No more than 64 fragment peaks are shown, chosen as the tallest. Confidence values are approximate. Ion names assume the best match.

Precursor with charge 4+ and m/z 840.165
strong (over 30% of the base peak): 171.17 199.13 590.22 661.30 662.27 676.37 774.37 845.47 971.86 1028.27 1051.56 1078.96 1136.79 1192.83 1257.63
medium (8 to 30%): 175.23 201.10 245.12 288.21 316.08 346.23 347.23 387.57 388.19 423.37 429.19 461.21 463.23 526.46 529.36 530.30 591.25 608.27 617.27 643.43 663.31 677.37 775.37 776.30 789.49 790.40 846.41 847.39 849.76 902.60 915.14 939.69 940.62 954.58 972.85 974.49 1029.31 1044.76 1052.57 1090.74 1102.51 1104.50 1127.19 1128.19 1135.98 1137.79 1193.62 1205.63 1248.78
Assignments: 175.23 (y1); 288.21 (y2); 529.36 (y4); 676.37 (y5); 789.49 (y6); 902.60 (y7); 1090.74 (y9); 1205.63 (y10); 971.86 (y16^2+); 1028.27 (y17^2+); 1078.96 (y18^2+); 1135.98 (y19^2+); 1192.83 (y20^2+); 199.13 (b2); 346.23 (b3); 461.21 (b4); 590.22 (b5); 661.30 (b6); 774.37 (b7); 845.47 (b8); 974.49 (b9); 1127.19 (y19-H2O^2+); 171.17 (a2); 662.27 (b6 isotope); 677.37 (y5 isotope); 775.37 (b7 isotope); 846.41 (b8 isotope)
Top candidate: (+26)-TAFDEAIAELDTLNEDSYKDSTLIM(ox)QLLR
Confidence: very likely, 85%
Calculated mass: 3356.6334 Da | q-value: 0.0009 | Observed mass: 3356.631 Da | Order not fixed by the main ion series: T1-A2, N14-K19, S21-T22, Q26-L27

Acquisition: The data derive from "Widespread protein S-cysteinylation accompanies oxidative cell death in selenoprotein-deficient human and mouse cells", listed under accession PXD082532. Organisms in this study: Homo sapiens and Mus musculus. Experimental condition: extract: in-gel tryptic digest. Protein cleavage by trypsin. The spectra come from Orbitrap Fusion Lumos, and fragmentation was by HCD. Fragment m/z values are accurate only to about 0.5.